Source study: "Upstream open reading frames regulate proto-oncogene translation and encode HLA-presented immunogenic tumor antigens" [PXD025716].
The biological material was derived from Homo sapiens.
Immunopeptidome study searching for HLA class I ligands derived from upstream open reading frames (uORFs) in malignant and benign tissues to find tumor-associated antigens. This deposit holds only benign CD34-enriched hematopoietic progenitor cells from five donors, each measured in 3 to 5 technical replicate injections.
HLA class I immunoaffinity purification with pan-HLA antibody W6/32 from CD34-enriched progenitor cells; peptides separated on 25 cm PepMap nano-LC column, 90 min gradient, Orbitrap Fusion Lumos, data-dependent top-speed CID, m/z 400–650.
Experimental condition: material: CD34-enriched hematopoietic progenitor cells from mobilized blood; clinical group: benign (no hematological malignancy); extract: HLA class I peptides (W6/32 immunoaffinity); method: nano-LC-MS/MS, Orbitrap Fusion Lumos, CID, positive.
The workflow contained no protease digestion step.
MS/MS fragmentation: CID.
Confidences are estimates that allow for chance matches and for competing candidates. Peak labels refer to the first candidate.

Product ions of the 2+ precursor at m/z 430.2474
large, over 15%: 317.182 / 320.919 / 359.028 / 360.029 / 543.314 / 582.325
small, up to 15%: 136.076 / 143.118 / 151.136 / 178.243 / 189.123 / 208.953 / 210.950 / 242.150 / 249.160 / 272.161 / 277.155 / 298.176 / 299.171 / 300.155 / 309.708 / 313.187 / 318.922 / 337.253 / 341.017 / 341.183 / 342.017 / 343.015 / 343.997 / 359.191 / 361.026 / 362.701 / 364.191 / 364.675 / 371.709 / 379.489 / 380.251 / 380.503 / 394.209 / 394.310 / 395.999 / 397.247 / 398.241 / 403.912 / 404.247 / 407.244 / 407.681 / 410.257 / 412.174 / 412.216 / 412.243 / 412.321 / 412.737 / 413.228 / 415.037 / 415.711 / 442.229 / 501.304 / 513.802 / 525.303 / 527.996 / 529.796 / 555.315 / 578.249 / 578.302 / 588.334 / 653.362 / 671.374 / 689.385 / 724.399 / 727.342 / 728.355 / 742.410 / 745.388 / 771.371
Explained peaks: 189.123 y2 +AV, 317.182 y3 +Q, 501.304 y5 +AI, 588.334 y6 +S, 689.385 y7 +T, 272.161 b3 +GLT, 359.191 b4 +S, 543.314 b6 +AI, 671.374 b7 +Q, 742.410 b8 +A, 299.171 y3-H2O, 300.155 y3-NH3, 341.183 b4-H2O, 412.216 b5-H2O, 525.303 b6-H2O, 653.362 b7-H2O, 724.399 b8-H2O, 143.118 a2, 313.187 int. AIQ
Proposed peptide: GLTSAIQAV
Conf.: 0.99
Alternatives: none
Chemical formula: C37H66N10O13
Calculated monoisotopic mass: 858.4811 Da
Explained intensity: 30%
Protein match: Glucocorticoid modulatory element-binding protein 1 (GMEB1, Q9Y692)
Species: Homo sapiens